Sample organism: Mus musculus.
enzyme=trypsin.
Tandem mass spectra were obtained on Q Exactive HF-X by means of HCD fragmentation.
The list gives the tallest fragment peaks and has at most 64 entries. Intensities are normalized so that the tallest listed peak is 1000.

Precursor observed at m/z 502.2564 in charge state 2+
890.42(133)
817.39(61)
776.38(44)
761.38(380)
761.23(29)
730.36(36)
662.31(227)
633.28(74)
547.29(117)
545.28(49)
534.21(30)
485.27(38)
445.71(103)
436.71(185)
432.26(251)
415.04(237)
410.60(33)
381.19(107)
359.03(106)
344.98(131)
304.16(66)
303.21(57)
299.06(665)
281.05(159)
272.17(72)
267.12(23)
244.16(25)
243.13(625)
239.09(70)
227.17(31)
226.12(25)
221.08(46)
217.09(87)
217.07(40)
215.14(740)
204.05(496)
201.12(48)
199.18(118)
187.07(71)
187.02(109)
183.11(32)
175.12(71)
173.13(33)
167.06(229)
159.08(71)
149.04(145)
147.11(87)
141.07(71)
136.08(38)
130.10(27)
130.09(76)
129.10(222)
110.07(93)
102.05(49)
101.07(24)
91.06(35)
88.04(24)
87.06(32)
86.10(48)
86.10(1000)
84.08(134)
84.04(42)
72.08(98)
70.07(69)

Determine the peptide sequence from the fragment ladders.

The precursor, m/z 502.2564 with charge state 2+, has neutral mass 1002.498 Da.

Reading from the C-terminal end, the y series starts at water plus a proton (19.018):
y1 147.11: +128.09 = K
y2 303.21: +156.10 = R
y3 432.26: +129.05 = E
y4 547.29: +115.03 = D
y5 662.31: +115.02 = D
y6 761.38: +99.07 = V
y7 890.42: +129.04 = E
How far from the last y ion to MH+? 113.09 = L/I

Assigned peptide IEVDDERK, theoretical mass 1002.498 Da. The mass differences alone cannot distinguish L from I.

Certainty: high, 99%
Assigned peaks: 72.08 Imm-V; 84.04 Imm-E-H2O; 84.08 Imm-K-NH3; 86.10 Imm-L/I; 88.04 Imm-D; 102.05 Imm-E; 129.10 y(1)-H2O+; 130.09 y(1)-NH3+; 130.10 y(1)-H2O+ M+1; 147.11 y(1)+; 215.14 a(2)+; 243.13 b(2)+; 303.21 y(2)+; 381.19 y(6)++; 432.26 y(3)+; 436.71 y(7)-H2O++; 445.71 y(7)++; 547.29 y(4)+; 662.31 y(5)+; 761.38 y(6)+; 890.42 y(7)+